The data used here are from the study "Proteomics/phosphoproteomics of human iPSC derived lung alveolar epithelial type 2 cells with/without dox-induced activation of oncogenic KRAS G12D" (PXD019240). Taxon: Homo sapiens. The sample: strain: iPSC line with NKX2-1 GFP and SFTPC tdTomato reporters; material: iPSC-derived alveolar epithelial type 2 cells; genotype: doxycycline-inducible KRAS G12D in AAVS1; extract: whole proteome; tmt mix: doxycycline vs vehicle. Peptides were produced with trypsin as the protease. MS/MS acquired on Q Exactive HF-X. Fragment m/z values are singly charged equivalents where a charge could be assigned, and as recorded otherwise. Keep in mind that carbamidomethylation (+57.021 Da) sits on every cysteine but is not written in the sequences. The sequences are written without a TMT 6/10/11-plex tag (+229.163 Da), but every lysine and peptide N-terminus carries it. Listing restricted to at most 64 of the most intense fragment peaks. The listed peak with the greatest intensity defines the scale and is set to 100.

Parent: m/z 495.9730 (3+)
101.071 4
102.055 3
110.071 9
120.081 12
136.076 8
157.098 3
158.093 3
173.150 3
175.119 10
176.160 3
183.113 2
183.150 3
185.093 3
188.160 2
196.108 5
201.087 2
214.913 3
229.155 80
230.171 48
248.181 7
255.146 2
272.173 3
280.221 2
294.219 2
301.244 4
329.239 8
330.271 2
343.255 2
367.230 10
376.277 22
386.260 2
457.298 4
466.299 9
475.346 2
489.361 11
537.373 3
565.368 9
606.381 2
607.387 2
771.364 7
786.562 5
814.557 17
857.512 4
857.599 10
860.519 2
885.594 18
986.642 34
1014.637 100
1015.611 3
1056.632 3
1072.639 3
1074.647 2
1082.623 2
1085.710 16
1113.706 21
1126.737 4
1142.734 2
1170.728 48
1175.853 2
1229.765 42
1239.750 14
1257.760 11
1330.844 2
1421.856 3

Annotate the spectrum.
101.071 -> imm(Q), 102.055 -> imm(E), 157.098 -> internal VG, 185.093 -> internal SP, 201.087 -> internal AE, 229.155 -> y2, 230.171 -> cleaved tag, 301.244 -> a1, 329.239 -> b1, 457.298 -> b2, 786.562 -> a3, 814.557 -> b3, 857.599 -> a4, 885.594 -> b4, 986.642 -> a5, 1014.637 -> b5, 1085.710 -> a6, 1113.706 -> b6, 1142.734 -> a7, 1170.728 -> b7, 1229.765 -> a8, 1239.750 -> b8-H2O, 1257.760 -> b8

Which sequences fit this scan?
VQKAEVGSPL, 99%

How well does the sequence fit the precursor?
A theoretical m/z of 495.9729 puts the error at +0.2 ppm.

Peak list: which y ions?
y2.

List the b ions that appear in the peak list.
b1, b2, b3, b4, b5, b6, b7 and b8.

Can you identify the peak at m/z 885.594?
At m/z 885.594: b4, corresponding to the first 4 residues (VQKA), charge 1+.